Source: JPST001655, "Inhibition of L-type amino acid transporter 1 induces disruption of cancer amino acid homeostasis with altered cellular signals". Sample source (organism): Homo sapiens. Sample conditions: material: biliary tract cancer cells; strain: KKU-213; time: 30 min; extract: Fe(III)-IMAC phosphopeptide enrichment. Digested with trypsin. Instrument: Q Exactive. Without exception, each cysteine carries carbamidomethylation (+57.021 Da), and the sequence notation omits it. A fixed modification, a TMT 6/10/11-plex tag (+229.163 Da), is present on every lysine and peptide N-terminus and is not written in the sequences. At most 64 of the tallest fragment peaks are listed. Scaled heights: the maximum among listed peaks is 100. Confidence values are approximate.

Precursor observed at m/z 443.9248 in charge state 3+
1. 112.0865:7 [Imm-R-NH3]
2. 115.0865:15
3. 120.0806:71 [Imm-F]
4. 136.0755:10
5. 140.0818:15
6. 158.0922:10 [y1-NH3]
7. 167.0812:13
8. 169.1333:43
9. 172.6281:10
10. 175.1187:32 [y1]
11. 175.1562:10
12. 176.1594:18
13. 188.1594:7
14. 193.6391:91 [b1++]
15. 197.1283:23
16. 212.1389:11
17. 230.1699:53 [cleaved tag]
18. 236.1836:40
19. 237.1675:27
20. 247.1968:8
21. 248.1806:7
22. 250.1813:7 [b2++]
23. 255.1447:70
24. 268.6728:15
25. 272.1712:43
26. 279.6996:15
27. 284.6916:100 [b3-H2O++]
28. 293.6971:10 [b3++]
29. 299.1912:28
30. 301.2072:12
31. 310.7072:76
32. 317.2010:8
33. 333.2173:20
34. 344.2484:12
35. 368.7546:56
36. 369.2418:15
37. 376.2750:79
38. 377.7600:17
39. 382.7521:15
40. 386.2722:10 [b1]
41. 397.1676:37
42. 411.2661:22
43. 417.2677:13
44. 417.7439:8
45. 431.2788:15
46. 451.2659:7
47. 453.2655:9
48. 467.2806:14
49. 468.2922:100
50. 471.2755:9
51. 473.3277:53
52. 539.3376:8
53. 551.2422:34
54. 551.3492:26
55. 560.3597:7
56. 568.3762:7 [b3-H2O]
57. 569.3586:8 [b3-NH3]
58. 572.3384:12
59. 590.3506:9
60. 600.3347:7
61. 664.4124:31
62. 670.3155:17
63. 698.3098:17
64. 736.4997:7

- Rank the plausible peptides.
  RLSTHSPFR (fairly high, 85%); or none of these (very low, 15%)

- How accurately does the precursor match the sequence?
  The m/z should be 443.9245 in theory, so the error is +0.7 ppm.

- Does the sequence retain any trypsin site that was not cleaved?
  missed=1; after R1.

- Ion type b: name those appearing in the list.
  b1, b2 and b3.